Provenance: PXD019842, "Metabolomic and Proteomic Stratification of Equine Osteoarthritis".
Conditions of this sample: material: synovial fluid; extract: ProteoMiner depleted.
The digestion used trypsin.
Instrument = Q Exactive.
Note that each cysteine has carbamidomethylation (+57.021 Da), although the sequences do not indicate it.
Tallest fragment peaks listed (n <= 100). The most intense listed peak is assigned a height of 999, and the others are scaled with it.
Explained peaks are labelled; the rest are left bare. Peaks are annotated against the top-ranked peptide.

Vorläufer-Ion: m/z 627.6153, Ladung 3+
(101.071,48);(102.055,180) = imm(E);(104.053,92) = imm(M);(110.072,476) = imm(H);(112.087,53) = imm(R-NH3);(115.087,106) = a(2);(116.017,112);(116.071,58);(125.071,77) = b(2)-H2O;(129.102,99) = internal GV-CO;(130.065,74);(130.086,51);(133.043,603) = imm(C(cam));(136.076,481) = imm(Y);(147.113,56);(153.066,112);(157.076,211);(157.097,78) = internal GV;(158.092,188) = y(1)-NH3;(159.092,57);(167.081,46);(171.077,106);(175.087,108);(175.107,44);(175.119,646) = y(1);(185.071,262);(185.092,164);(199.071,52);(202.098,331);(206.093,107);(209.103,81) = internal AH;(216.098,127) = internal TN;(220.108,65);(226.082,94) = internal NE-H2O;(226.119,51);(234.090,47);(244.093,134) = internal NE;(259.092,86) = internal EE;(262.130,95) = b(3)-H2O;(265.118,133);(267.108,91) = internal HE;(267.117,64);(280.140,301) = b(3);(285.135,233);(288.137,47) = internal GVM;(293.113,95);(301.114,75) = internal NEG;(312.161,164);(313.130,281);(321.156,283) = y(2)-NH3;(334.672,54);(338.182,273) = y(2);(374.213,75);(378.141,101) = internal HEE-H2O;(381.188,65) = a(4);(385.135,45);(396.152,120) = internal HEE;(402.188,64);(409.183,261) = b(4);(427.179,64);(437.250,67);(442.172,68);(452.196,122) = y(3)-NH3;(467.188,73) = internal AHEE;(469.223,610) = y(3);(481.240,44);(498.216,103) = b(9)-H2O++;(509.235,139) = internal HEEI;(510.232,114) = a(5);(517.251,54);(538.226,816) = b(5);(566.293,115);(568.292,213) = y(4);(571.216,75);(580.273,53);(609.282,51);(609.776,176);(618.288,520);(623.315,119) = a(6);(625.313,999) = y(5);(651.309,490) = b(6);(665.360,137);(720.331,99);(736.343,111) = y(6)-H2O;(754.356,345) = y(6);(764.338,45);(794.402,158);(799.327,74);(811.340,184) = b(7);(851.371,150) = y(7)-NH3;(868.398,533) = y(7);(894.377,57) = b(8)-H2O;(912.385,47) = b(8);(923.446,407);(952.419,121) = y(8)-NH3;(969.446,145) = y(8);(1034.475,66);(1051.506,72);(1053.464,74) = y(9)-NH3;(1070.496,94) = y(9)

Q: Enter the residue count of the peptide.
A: Length: 16 residues.

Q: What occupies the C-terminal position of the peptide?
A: R, arginine.

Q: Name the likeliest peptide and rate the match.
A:
1. AAHEEICTTNEGVMYR	0.99

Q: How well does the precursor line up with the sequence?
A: The deviation from the calculated m/z of 627.6137 is +2.5 ppm.

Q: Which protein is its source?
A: Fibronectin (FN1, Q28377), residues 464 to 479.

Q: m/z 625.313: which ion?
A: m/z 625.313 is due to y(5), that is, the last 5 residues (GVMYR), charge 1+.